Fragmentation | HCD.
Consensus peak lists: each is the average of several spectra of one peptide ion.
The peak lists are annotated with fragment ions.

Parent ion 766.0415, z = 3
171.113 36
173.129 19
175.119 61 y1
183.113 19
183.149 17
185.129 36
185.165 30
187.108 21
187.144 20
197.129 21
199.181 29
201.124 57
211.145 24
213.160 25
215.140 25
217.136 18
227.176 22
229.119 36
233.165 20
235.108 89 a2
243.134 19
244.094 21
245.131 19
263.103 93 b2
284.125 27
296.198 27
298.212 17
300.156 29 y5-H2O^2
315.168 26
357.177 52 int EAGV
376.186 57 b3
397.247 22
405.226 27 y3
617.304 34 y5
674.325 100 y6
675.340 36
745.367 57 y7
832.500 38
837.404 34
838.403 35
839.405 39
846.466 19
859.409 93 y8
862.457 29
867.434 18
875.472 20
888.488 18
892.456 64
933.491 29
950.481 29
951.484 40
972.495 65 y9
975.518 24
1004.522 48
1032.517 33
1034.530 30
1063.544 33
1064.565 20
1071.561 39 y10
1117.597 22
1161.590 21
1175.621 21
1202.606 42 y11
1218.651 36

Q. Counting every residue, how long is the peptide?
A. The peptide has 22 residues.

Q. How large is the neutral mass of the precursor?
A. Subtract 1.00728 from the m/z and multiply the result by 3: 2295.103 Da.

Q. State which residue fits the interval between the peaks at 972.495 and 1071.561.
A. For a gap of 99.066, the match is valine (V), with residue mass 99.068.

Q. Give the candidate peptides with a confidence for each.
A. DFLYAGAEAGVMVLNAGPDVMR
Estimated probability: 99%
Could also be: none close

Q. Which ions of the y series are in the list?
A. y1, y3, y5, y6, y7, y8, y9, y10 and y11.